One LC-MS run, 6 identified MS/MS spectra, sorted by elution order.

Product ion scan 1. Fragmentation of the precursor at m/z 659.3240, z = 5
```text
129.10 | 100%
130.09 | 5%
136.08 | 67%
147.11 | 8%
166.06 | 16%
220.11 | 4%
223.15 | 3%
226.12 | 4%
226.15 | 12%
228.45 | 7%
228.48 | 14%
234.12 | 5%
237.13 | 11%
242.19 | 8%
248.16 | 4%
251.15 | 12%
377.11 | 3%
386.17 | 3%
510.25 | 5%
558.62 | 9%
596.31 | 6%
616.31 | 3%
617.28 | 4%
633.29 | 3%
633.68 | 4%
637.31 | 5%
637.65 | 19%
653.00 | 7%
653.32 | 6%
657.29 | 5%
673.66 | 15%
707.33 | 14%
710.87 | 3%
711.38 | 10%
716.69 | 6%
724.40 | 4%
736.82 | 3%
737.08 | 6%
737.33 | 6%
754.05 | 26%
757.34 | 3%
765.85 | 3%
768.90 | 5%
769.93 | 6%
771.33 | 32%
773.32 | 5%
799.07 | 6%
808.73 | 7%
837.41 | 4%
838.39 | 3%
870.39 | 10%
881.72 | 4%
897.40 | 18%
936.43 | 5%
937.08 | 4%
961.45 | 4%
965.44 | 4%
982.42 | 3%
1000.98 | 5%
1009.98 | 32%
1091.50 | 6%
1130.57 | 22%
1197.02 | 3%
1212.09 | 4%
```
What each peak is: 147.11 -> y1, 248.16 -> y2, 510.25 -> y4, 657.29 -> y5, 771.33 -> y6, 386.17 -> y6(2+), 870.39 -> y7, 242.19 -> b2, 1130.57 -> b20(2+), 754.05 -> b20(3+), 1212.09 -> b21(2+), 129.10 -> y1-H2O, 130.09 -> y1-NH3, 707.33 -> y6-CH4SO, 377.11 -> internal NM[Oxidation]D, 136.08 -> immonium Y
Putative IDs:
1. IKPKPQKPTHEQREADSSSDYVNM[Oxidation]DFTK (probable)
Modified residues: oxidation on M24

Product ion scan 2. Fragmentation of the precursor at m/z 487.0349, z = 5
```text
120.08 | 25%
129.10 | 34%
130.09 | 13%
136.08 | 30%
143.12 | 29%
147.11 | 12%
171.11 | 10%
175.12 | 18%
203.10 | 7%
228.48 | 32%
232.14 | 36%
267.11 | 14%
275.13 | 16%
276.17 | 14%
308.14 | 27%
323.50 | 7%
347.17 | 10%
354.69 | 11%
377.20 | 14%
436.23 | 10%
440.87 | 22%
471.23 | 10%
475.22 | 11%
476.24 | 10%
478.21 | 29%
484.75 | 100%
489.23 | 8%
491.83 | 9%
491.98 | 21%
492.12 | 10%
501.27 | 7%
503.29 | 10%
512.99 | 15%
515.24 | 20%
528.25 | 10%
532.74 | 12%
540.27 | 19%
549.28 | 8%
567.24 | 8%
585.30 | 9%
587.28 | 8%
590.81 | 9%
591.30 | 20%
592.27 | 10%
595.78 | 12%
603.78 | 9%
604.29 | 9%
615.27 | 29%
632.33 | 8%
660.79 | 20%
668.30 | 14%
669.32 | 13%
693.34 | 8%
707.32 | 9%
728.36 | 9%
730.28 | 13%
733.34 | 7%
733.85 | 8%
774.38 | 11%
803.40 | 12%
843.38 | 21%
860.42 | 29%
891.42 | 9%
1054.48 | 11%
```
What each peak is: 175.12 -> y1, 276.17 -> y2, 354.69 -> y5(2+), 436.23 -> y6(2+), 484.75 -> y7(2+), 323.50 -> y7(3+), 603.78 -> b10(2+), 668.30 -> b11(2+), 476.24 -> y7-NH3(2+), 540.27 -> y8-NH3(2+), 604.29 -> y9-H2O(2+), 693.34 -> b6-NH3, 120.08 -> immonium F, 136.08 -> immonium Y
Putative IDs:
1. M[Oxidation]SKPHLHETEEQPYFRETR (probable)
Modified residues: oxidation on M1
Probable second peptide in the scan: HHEYYLHMDGR, charge 3, m/z 486.55; its peaks: 232.14 -> y2, 275.13 -> b2, 347.17 -> y3, 478.21 -> y4, 615.27 -> y5, 728.36 -> y6, 843.38 -> b6, 891.42 -> y7, 1054.48 -> y8

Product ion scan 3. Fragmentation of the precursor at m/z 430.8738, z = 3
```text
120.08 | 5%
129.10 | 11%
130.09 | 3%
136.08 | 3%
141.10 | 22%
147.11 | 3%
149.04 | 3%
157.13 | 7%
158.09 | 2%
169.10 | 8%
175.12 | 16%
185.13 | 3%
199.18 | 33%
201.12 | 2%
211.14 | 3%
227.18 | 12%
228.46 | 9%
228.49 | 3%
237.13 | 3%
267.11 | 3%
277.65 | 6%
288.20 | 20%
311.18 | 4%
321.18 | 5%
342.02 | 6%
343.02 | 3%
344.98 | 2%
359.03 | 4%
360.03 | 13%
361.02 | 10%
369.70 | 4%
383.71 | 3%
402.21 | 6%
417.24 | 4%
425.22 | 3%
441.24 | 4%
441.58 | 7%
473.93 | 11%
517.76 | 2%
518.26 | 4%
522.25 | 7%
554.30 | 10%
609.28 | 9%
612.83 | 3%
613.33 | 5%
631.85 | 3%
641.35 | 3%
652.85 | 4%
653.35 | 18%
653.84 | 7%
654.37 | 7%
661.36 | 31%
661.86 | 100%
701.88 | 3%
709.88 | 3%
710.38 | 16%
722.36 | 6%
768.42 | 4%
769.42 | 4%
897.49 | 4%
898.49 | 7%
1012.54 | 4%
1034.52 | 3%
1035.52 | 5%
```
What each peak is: 175.12 -> y1, 522.25 -> y4, 609.28 -> y5, 722.36 -> y6, 158.09 -> y1-NH3, 120.08 -> immonium F
Putative IDs:
1. NMSVHLSPCFR (probable)
Modified residues: none

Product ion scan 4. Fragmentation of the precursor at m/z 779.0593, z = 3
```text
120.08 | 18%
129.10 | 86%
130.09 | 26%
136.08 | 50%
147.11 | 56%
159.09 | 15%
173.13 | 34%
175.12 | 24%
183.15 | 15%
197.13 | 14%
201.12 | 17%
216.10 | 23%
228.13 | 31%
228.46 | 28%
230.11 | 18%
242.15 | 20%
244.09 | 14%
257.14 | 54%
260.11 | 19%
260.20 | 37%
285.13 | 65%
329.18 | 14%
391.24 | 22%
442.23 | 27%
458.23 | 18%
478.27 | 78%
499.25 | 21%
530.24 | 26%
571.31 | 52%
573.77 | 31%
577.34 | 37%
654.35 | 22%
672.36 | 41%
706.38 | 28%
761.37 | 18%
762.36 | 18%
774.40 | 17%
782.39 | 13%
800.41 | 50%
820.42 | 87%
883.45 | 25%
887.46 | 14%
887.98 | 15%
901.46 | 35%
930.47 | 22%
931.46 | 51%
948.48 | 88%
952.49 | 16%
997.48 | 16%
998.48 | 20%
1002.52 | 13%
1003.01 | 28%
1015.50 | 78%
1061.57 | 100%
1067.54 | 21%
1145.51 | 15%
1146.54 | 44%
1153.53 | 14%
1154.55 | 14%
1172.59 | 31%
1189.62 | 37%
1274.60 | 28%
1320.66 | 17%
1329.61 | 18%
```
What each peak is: 147.11 -> y1, 260.20 -> y2, 391.24 -> y3, 478.27 -> y4, 577.34 -> y5, 706.38 -> y6, 820.42 -> y7, 948.48 -> y8, 1061.57 -> y9, 1189.62 -> y10, 1320.66 -> y11, 329.18 -> b3, 571.31 -> b5, 672.36 -> b6, 800.41 -> b7, 901.46 -> b8, 1015.50 -> b9, 1146.54 -> b10, 573.77 -> b10(2+), 1274.60 -> b11, 129.10 -> y1-H2O, 130.09 -> y1-NH3, 930.47 -> y8-H2O, 931.46 -> y8-NH3, 1172.59 -> y10-NH3, 883.45 -> b8-H2O, 442.23 -> b8-H2O(2+), 998.48 -> b9-NH3, 499.25 -> b9-H2O(2+), 216.10 -> internal TN, 230.11 -> internal TQ, 242.15 -> internal QL, 244.09 -> internal NE, 260.11 -> internal MQ
Putative IDs:
1. KAEELTQTNMQLQNEVSMLK (confident)
Modified residues: none

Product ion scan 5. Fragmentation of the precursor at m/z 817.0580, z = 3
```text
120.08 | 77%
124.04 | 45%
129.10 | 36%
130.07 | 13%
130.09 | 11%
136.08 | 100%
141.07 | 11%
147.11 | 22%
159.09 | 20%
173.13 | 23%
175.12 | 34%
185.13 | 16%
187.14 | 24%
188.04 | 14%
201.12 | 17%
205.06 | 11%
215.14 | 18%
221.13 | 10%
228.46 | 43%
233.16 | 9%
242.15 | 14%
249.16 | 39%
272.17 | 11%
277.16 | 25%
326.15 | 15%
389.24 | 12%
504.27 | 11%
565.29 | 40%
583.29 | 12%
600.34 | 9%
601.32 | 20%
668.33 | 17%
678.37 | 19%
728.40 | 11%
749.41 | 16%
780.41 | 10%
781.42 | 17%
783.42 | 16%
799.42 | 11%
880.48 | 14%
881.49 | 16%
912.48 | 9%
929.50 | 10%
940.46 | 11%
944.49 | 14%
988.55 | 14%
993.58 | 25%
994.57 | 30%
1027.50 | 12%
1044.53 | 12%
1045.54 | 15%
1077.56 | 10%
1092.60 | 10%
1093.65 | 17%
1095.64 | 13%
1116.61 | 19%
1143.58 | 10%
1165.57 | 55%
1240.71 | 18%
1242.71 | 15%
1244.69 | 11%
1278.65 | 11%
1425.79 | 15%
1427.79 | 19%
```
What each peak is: 147.11 -> y1, 389.24 -> y3, 504.27 -> y4, 601.32 -> y5, 940.46 -> y8, 1165.57 -> y10, 583.29 -> y10(2+), 1278.65 -> y11, 277.16 -> b2, 129.10 -> y1-H2O, 130.09 -> y1-NH3, 130.07 -> y2-NH3(2+), 249.16 -> a2, 136.08 -> immonium Y, 159.09 -> immonium W
Putative IDs:
1. YLLAEYCEWLPQAMHPDIEK (probable)
Modified residues: none

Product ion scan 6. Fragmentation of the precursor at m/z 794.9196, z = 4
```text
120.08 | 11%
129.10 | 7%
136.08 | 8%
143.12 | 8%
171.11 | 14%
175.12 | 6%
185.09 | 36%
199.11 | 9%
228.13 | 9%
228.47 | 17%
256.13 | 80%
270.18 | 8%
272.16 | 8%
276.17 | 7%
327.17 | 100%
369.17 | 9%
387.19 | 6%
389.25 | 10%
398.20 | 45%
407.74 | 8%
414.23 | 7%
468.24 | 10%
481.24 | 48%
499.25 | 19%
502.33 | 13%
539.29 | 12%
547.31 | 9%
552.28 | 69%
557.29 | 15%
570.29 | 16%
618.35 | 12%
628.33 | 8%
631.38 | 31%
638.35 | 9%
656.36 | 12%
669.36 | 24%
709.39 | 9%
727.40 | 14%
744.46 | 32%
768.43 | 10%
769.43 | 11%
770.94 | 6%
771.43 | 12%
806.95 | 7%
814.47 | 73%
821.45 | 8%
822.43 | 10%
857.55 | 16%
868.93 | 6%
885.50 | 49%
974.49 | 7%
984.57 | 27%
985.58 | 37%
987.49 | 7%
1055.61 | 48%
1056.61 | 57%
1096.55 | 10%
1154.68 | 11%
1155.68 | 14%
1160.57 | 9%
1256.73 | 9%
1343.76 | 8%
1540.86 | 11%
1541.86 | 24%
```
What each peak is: 175.12 -> y1, 276.17 -> y2, 389.25 -> y3, 502.33 -> y4, 631.38 -> y5, 744.46 -> y6, 857.55 -> y7, 1343.76 -> y12, 868.93 -> b16(2+), 1096.55 -> b21(2+), 1160.57 -> b22(2+), 987.49 -> b19-H2O(2+), 120.08 -> immonium F
Putative IDs:
1. EDPDKGVVVQGLSFHQPASAEQLLEILTR (probable)
Modified residues: none

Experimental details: Material from Homo sapiens was analysed. Sample conditions: strain: HEK-293T; material: nuclear extract; extract: mNeonGreen-Trap immunoprecipitation. Digestion enzyme: trypsin. The measurements used Orbitrap Exploris 480 as the mass spectrometer and HCD for fragmentation.